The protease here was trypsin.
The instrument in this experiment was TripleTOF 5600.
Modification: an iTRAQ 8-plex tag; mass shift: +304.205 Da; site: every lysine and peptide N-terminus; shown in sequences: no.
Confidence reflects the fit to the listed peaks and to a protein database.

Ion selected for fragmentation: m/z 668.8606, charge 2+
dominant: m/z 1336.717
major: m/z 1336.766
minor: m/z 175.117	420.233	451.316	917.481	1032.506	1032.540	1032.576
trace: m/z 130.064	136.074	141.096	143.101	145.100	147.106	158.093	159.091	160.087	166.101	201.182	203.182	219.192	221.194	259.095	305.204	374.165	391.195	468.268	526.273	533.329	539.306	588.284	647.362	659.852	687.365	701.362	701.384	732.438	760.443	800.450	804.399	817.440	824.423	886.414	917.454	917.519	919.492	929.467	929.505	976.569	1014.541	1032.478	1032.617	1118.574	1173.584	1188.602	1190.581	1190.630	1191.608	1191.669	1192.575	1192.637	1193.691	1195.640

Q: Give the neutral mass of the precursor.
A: Result 1335.707 Da; calc: (m/z − 1.00728) × 2.

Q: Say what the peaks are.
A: 158.09: y1-NH3 | 159.09: immonium W | 175.12: y1 | 374.17: y3-NH3 | 391.20: y3 | 420.23: b1 | 533.33: b2 | 647.36: b3 | 659.85: precursor-H2O++ | 760.44: b4 | 804.40: y6 | 917.48: y7 | 929.51: b5-NH3 | 1336.72: precursor

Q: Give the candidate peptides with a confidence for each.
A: DINLWSER
Assignment confidence: almost certain, 99%

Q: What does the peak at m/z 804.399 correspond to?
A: m/z: 804.399 | Ion: y6 | Description: the last 6 residues (NLWSER), charge 1+

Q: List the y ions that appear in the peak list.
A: y1, y3, y6 and y7.

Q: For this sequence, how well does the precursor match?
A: -1.7 ppm, based on a calculated m/z of 668.8618.